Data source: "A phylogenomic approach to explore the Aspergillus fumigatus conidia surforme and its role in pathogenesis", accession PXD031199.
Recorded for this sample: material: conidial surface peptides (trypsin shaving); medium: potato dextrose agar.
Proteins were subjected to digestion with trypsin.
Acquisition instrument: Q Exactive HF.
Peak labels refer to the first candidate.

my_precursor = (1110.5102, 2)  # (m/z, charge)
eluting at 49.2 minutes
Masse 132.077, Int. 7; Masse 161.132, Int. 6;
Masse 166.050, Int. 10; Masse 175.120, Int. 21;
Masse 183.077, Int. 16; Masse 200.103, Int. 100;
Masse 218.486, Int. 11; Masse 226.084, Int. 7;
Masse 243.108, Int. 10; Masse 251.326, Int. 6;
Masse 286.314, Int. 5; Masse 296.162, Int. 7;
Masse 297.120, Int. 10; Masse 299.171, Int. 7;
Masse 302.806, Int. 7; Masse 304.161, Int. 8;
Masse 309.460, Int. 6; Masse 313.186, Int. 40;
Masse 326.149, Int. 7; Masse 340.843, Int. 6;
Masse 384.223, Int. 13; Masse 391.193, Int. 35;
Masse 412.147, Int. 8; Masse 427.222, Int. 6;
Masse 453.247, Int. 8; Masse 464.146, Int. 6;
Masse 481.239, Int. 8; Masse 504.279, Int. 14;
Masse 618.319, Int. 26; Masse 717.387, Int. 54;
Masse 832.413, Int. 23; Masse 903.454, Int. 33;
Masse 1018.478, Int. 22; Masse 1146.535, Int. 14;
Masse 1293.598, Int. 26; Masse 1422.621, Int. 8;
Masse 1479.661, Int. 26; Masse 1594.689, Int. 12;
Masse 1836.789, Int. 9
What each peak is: y1+ +R = 175.120; y2+ +E = 304.161; y3+ +S = 391.193; y4+ +L = 504.279; y5+ +N = 618.319; y6+ +V = 717.387; y7+ +D = 832.413; y8+ +A = 903.454; y9+ +D = 1018.478; y10+ +Q = 1146.535; y11+ +F = 1293.598; y13+ +GE = 1479.661; y14+ +D = 1594.689; y16+ +NQ = 1836.789; b2+ +AQ = 200.103; b3+ +L = 313.186; b4+ +A = 384.223; b2-NH3+ = 183.077; b3-NH3+ = 296.162; b5-NH3+ = 481.239; NQ internal = 243.108; LAN internal = 299.171
Suggested sequence: AQLANQDGEFQDADVNLSER
Match probability: 99%
Calculated mass: 2219.0091 Da
Bonds covered: 16 of 19
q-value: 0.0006
Protein match: Cyanovirin-N domain-containing protein (AFUA_1G02290, Q4WKJ1)
Location: 76-95